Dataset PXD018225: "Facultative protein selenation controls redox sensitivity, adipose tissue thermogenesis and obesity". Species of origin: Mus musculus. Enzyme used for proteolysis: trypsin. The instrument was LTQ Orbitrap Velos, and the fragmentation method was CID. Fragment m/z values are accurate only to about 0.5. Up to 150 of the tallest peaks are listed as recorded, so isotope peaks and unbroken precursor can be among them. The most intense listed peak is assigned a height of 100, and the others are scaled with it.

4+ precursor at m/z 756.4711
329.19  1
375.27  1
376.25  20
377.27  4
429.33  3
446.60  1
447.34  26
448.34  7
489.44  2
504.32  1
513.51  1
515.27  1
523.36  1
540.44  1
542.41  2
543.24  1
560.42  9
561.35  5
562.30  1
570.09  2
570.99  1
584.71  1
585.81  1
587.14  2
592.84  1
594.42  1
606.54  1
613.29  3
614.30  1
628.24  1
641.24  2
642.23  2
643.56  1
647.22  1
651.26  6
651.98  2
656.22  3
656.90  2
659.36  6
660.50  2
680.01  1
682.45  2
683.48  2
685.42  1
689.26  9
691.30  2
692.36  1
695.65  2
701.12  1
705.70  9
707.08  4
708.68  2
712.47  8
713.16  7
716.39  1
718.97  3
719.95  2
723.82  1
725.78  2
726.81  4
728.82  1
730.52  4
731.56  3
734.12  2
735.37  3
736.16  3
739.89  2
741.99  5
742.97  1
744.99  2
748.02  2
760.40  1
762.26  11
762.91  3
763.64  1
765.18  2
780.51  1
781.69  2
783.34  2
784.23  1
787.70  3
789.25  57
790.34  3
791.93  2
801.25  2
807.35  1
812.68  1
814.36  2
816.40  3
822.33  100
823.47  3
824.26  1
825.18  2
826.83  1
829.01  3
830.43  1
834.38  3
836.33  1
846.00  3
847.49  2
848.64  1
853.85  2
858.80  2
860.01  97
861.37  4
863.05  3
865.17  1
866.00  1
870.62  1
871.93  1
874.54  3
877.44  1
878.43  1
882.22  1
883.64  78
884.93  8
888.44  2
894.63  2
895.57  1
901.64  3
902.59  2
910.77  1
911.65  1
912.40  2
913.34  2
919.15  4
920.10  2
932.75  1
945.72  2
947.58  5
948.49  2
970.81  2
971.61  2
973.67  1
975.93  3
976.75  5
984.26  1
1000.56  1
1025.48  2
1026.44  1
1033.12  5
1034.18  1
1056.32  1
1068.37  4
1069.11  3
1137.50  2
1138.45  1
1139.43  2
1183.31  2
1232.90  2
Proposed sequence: (+229.16)-VPEK(+229.16)LDAVVIGSGIGGLASAAVLAK(+229.16)
Confidence: 0.99
Close rivals: -
Modified residues: a TMT 6/10/11-plex tag on the N-terminus, a TMT 6/10/11-plex tag on K4 and a TMT 6/10/11-plex tag on K25 | Theoretical neutral mass: 3021.8410 Da | Bonds covered: 8 of 24 | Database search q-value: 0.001 | From protein: All-trans-retinol 13,14-reductase (Retsat, Q64FW2) | Residues: 63-87 | Order not fixed by the main ion series: V1-V9, G11-I14, G16-A20, A21-V22
Fragment matches:
  376.25 y1
  377.27 y1 iso1
  429.33 y2-H2O
  447.34 y2
  448.34 y2 iso1
  542.41 y3-H2O
  560.42 y3
  705.70 b9++
  712.47 y5-H2O
  730.52 y5
  731.56 y5 iso1
  762.26 b10++
  919.15 b14++
  947.58 b15++